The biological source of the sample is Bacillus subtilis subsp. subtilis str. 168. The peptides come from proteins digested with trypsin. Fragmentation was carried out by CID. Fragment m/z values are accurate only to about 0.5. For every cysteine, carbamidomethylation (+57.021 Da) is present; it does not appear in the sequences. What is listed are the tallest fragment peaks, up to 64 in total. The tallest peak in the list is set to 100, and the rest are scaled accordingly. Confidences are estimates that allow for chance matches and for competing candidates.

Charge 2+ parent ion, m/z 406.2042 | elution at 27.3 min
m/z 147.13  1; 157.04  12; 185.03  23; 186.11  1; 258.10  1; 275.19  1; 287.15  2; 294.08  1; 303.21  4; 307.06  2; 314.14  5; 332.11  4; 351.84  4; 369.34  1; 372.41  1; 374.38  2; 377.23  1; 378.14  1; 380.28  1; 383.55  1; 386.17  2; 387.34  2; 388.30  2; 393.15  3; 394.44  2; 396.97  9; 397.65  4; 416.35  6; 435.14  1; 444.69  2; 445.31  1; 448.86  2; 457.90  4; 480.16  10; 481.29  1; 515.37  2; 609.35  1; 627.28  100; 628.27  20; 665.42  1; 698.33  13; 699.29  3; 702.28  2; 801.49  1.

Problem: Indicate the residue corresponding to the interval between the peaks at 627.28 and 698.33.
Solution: A difference of 71.05 is observed; it matches alanine (A), residue mass 71.04.

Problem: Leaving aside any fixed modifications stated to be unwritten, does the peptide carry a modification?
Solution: No reportable modification.

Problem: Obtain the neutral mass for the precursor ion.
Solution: Applying (m/z − 1.00728) × 2 yields 810.394 Da.

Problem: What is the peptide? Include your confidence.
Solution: LAFSMDK
Certainty: secure

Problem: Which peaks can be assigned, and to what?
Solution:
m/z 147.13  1 unknown; 157.04  12 a2; 185.03  23 b2; 186.11  1 unknown; 258.10  1 unknown; 275.19  1 unknown; 287.15  2 unknown; 294.08  1 unknown; 303.21  4 unknown; 307.06  2 unknown; 314.14  5 unknown; 332.11  4 b3; 351.84  4 unknown; 369.34  1 unknown; 372.41  1 unknown; 374.38  2 unknown; 377.23  1 unknown; 378.14  1 unknown; 380.28  1 unknown; 383.55  1 unknown; 386.17  2 unknown; 387.34  2 unknown; 388.30  2 unknown; 393.15  3 y3; 394.44  2 unknown; 396.97  9 parent-H2O^2; 397.65  4 unknown; 416.35  6 unknown; 435.14  1 unknown; 444.69  2 unknown; 445.31  1 unknown; 448.86  2 unknown; 457.90  4 unknown; 480.16  10 y4; 481.29  1 y4+i; 515.37  2 unknown; 609.35  1 unknown; 627.28  100 y5; 628.27  20 y5+i; 665.42  1 unknown; 698.33  13 y6; 699.29  3 y6+i; 702.28  2 unknown; 801.49  1 unknown.

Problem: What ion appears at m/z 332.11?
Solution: m/z 332.11 is due to b3, that is, the first 3 residues (LAF), charge 1+.

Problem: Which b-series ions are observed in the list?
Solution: b2 and b3.